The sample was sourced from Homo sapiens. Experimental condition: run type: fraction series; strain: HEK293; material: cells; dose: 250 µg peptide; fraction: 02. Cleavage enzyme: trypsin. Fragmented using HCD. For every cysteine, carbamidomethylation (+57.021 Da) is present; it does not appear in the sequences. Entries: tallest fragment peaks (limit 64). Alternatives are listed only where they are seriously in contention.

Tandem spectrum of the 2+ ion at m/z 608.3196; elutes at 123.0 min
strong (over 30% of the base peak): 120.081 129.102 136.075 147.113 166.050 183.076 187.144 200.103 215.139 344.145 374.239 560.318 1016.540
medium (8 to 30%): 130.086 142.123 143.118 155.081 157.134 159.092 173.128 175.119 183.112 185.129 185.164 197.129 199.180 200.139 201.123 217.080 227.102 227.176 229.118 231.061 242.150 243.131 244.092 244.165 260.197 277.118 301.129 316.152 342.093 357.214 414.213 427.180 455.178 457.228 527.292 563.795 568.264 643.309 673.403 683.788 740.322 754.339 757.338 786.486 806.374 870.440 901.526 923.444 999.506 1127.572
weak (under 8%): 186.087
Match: AQN(+0.98)DLIWNIK
Est. probability: 0.99
PTMs: deamidation on N3
Elemental formula: C55H86N14O17
Explained intensity: 58%
Source protein: Poly [ADP-ribose] polymerase 1 (PARP1, P09874)
Precursor neutral mass: 1214.625 Da
Order not fixed by the main ion series: A1-Q2, N3-D4
Annotated peaks: 129.10 y1-H2O, 130.09 y1-NH3, 147.11 y1, 159.09 Imm-W, 183.08 b2-NH3, 199.18 internal-LI-CO, 200.10 b2, 201.12 internal-DL-CO, 227.18 internal-LI, 229.12 internal-DL, 231.06 internal-N(+0.98)D, 244.09 internal-QN(+0.98), 260.20 y2, 301.13 internal-WN, 344.15 internal-N(+0.98)DL, 357.21 y3-NH3, 374.24 y3, 414.21 internal-IWN, 457.23 internal-N(+0.98)DLI, 560.32 y4, 563.80 y9-H2O²⁺, 673.40 y5, 786.49 y6, 999.51 y8-NH3, 1016.54 y8, 1127.57 y9-NH3